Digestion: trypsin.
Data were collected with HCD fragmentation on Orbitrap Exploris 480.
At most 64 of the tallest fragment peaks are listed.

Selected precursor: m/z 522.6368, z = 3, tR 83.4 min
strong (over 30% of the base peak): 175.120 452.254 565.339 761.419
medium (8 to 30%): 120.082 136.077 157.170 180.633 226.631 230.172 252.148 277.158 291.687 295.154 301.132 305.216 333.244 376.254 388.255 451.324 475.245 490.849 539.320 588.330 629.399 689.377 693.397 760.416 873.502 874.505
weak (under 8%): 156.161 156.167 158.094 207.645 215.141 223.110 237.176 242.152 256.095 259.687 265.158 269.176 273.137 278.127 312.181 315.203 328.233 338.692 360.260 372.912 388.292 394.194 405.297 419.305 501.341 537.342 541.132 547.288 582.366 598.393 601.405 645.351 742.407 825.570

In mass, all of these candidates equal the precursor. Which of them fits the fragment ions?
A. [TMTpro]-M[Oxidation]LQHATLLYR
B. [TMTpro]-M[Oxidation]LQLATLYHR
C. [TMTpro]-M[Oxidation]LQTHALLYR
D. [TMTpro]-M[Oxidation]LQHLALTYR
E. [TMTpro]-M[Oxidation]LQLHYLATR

Choice B, [TMTpro]-M[Oxidation]LQLATLYHR. Matches (b and y ions) = 5 for A, 10 for B, 5 for C, 6 for D and 7 for E.

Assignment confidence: near certain, 99%
Fragment assignments:
- y1, 175.120
- y2, 312.181
- y3, 475.245
- y4, 588.330
- y5, 689.377
- y6, 760.416
- y7, 873.502
- b1, 452.254
- b2, 565.339
- b3, 693.397
- y1-17, 158.094
- y2-17, 295.154
- y6-18, 742.407
- b2-64, 501.341
- b3-64, 629.399
- a2, 537.342
- TL internal, 215.141
- LQ internal, 242.152
- YH-28 internal, 273.137
- LY internal, 277.158
- YH internal, 301.132
- Y immonium, 136.077
- whole tag, 305.216